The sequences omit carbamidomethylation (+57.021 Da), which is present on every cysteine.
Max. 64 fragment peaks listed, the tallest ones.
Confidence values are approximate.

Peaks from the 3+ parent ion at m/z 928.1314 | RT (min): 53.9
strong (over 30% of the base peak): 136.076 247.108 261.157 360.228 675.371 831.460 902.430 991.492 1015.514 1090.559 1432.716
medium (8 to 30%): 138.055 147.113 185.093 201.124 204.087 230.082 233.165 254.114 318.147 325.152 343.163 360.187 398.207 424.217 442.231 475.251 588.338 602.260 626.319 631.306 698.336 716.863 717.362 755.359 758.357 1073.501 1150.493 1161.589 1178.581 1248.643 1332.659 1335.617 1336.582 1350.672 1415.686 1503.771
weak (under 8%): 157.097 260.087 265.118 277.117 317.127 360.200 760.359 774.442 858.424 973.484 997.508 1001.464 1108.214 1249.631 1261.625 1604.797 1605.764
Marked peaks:
mz,ion
147.113,y1 +K
261.157,y3 +GG
360.228,y4 +V
475.251,y5 +D
588.338,y6 +L
675.371,y7 +S
774.442,y8 +V
831.460,y9 +G
991.492,y10 +C
1090.559,y11 +V
1161.589,y12 +A
1248.643,y13 +S
1432.716,y15 +PS
716.863,y15(2+)
1503.771,y16 +A
1604.797,y17 +T
398.207,b4
626.319,b6 +DI
755.359,b7 +E
902.430,b8 +F
1015.514,b9 +I
1178.581,b10 +Y
1350.672,b12 +TA
1261.625,b24(2+)
973.484,y10-H2O
1415.686,y15-NH3
997.508,b9-H2O
631.306,b11-H2O(2+)
1332.659,b12-H2O
157.097,int GV
185.093,int PS
201.124,int SL
247.108,int YT-H2O
265.118,int YT
317.127,int VCG
343.163,int APSS
442.231,int PSSAV
602.260,int PSSAVC
698.336,int PDKDIE
136.076,imm. Y
717.362,y15(2+) iso1
Leading candidate: GPDKDIEFIYTAPSSAVCGVSLDVGGK (prob. 0.99)
PTMs: only the fixed ones
Molecular formula: C122H192N30O42S
Theoretical neutral mass: 2781.3531 Da
Mass error: +6.9 ppm
Matched intensity: 81%
Backbone bonds with an ion: 20 of 26
From protein: Metalloproteinase inhibitor 2 (Timp2, P25785)
Protein positions: 81-107
Organism: Mus musculus
Precursor neutral mass: 2781.372 Da
Residues the ladder does not order: G1-K4, D5-I6, P13-S14

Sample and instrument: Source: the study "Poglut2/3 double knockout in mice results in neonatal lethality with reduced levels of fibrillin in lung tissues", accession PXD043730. The biological source of the sample is Mus musculus. The digesting enzyme was trypsin. Tandem mass spectra were obtained on Q Exactive by means of HCD fragmentation.